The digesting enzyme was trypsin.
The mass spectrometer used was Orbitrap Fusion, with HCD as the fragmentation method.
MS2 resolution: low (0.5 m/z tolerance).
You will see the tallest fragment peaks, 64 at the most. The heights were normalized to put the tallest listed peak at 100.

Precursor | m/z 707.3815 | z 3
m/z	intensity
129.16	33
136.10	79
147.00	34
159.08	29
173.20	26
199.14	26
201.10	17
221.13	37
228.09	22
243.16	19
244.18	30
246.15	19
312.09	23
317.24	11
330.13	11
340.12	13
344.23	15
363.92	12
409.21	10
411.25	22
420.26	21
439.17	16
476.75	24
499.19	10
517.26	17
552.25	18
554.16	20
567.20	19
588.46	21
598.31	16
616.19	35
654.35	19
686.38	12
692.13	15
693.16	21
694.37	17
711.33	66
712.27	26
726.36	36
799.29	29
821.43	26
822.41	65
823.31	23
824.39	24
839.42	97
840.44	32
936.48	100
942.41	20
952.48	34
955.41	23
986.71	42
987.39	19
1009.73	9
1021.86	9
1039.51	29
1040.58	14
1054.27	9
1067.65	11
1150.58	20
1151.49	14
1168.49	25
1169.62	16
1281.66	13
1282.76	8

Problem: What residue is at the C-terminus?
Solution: The residue is lysine (K).

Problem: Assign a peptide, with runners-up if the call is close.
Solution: {"QLVEQQILESIQGSGTYVK": "98%"}

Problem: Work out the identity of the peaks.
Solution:
147.00  y1 +K
246.15  y2 +V
409.21  y3 +Y
567.20  y5 +GT
654.35  y6 +S
711.33  y7 +G
476.75  y9++ +IQ
1039.51  y10 +S
598.31  b5
726.36  b6 +Q
129.16  y1-H2O
228.09  y2-H2O
420.26  y8++ or b7++
821.43  b7-H2O or y8-H2O
822.41  b7-NH3 or y8-NH3
839.42  y8 or b7
952.48  y9 or b8
1150.58  b10-H2O or y11-H2O
1168.49  y11 or b10
1281.66  y12 or b11
136.10  imm(Y)
712.27  y7 iso1
1040.58  y10 iso1

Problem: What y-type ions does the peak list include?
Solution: y1, y2, y3, y5, y6, y7, y9 and y10.

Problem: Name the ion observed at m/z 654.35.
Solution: mz=654.35; ion=y6; description=the last 6 residues (SGTYVK), charge 1+